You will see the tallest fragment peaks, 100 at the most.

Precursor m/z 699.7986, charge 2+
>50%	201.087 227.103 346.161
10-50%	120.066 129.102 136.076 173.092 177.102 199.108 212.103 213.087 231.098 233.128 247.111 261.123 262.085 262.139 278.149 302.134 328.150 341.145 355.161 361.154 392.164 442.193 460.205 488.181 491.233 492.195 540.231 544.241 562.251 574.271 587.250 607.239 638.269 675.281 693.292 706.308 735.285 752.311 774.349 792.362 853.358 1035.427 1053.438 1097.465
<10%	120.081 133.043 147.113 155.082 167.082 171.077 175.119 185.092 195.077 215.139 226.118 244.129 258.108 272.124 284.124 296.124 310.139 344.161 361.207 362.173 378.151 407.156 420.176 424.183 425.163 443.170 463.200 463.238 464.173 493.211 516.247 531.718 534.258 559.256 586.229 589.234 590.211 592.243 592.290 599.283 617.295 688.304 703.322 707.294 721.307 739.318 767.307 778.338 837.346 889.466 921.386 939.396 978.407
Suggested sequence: AETPYMVM(ox)NPET
P(correct): 0.98
Modified residues: oxidation on M8; Calculated monoisotopic mass: 1397.5843 Da; Precursor error: -1.2 ppm; Bonds covered: 8 of 11; Protein's organism: Homo sapiens; Measured neutral mass: 1397.583 Da; Order not fixed by the main ion series: A1-E2, P4-Y5, P10-E11
Identified fragments: 120.07 [y1+]; 136.08 [immonium Y]; 173.09 [a2+]; 199.11 [TP internal]; 201.09 [b2+]; 212.10 [NP internal]; 227.10 [PE internal]; 231.10 [y2-H2O+]; 233.13 [PY-CO internal]; 247.11 [VM(ox) internal]; 261.12 [PY internal]; 262.09 [M(ox)N internal]; 284.12 [b3-H2O+]; 302.13 [b3+]; 328.15 [y3-H2O+]; 341.15 [NPE internal]; 344.16 [TPY-H2O internal]; 346.16 [y3+]; 361.15 [VM(ox)N internal]; 362.17 [TPY internal]; 378.15 [MVM(ox) internal]; 392.16 [PYM internal]; 442.19 [y4-H2O+]; 460.21 [y4+]; 488.18 [M(ox)NPE internal]; 491.23 [PYMV internal]; 492.20 [MVM(ox)N internal]; 493.21 [TPYM internal]; 534.26 [a5+]; 544.24 [b5-H2O+]; 562.25 [b5+]; 589.23 [y5-H2O+]; 590.21 [y5-NH3+]; 607.24 [y5+]; 638.27 [PYMVM(ox) internal]; 675.28 [b6-H2O+]; 688.30 [y6-H2O+]; 693.29 [b6+]; 706.31 [y6+]; 752.31 [PYMVM(ox)N internal]; 774.35 [b7-H2O+]; 792.36 [b7+]; 837.35 [y7+]; 921.39 [b8-H2O+]; 939.40 [b8+]; 1035.43 [b9-H2O+]; 1053.44 [b9+]; 1097.47 [y9+]

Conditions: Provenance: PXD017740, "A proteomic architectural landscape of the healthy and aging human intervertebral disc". In terms of species, the sample is from Homo sapiens. Conditions of this sample: material: intervertebral disc; extract: 4M guanidine hydrochloride extract, tryptic peptides; fraction: high pH reversed-phase fraction 2. enzyme=trypsin. Precursors were fragmented using HCD; instrument: Orbitrap Fusion Lumos.